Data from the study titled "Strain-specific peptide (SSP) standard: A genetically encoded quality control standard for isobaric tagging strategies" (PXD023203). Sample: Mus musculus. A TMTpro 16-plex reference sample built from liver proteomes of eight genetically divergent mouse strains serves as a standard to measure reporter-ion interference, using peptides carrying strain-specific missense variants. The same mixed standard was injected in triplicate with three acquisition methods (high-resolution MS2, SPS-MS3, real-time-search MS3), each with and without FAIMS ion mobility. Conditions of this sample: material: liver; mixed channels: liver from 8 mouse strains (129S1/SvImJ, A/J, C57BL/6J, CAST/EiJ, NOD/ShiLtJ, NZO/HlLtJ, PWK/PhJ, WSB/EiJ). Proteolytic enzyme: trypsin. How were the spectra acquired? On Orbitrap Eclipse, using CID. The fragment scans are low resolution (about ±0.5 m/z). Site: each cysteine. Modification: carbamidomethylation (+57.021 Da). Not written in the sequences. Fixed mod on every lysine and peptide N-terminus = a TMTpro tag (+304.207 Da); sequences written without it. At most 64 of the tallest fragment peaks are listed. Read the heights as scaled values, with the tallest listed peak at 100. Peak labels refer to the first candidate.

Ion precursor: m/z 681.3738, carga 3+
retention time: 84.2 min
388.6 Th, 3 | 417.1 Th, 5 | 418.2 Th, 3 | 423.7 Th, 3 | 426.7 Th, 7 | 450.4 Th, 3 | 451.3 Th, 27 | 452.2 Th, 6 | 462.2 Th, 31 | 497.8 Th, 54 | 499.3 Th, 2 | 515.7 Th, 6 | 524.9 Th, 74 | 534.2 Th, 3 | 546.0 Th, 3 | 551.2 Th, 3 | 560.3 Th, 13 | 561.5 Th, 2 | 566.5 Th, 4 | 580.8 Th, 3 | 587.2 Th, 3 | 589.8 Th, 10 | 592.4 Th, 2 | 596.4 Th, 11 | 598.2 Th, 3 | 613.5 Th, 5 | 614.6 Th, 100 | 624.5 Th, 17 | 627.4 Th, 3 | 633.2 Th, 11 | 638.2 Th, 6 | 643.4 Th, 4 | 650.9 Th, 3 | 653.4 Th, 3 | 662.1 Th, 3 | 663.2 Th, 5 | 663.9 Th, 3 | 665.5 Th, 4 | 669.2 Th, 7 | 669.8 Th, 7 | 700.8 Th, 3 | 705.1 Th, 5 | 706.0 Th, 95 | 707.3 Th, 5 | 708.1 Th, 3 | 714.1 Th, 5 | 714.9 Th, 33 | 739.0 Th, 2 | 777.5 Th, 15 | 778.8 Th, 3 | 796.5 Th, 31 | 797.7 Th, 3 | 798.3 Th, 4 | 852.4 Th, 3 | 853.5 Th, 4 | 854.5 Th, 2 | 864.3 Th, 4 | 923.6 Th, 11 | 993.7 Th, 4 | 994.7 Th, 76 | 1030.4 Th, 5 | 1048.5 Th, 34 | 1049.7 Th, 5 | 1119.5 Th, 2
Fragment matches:
mz,ion
451.3,y1
452.2,y1 iso1
462.2,b6^2+
497.8,b7^2+
524.9,y6^2+
560.3,y7^2+
589.8,b9^2+
592.4,b3
614.6,y2
624.5,b10-H2O^2+
633.2,b10^2+
706.0,b11-H2O^2+
714.9,b11^2+
777.5,y3
796.5,b12^2+
923.6,b6
1048.5,y6
1049.7,y6 iso1
1119.5,y7
Rank 1: GTEFLAAPSSYYK
Conf.: confident, 99%
Chemical formula: C83[13C]14H146N16[15N]4O27
Calculated mass: 2041.1017 Da
Precursor error: -1.1 ppm
Backbone bonds with an ion: 7 of 12
Protein match: 4-hydroxyphenylpyruvate dioxygenase (Hpd, P49429)
Stretches of unproven order: G1-E3, F4-A6, P8-S9